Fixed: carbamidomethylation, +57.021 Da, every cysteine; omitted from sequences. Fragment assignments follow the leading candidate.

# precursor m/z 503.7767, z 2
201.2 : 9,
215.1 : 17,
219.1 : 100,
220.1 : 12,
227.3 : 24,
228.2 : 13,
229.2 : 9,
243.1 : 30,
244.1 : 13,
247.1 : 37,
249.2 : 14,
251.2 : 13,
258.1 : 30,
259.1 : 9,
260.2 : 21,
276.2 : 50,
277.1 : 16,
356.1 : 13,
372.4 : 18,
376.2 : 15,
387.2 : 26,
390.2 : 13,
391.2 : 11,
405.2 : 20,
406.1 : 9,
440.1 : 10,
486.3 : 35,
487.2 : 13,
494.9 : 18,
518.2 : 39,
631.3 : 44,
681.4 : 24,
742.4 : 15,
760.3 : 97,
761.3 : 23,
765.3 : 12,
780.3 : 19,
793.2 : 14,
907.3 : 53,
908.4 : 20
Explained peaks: y2 276.2, y3 405.2, y4 518.2, y5 631.3, y6 760.3, y7 907.3, b2 247.1, b3 376.2, y2-H2O 258.1, y3-H2O 387.2, a2 219.1, parent-H2O(2+) 494.9, y6+i 761.3, y7+i 908.4
Assignment: VFELLEEK
Confidence: near certain, 99%
Chemical formula: C47H75N9O15; Intensity explained: 58%; Bond coverage: 6 of 7; Taxon: Bacillus subtilis; Precursor neutral mass: 1005.539 Da

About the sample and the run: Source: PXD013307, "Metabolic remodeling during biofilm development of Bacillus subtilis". The sample was obtained from Bacillus subtilis subsp. subtilis NCIB 3610 = ATCC 6051 = DSM 10. The sample: strain: NCIB 3610; material: pellicle biofilm cells; time: 32 h. Proteins were cut into peptides with trypsin. Method used for fragmentation: HCD. The fragment scans are low resolution (about ±0.5 m/z).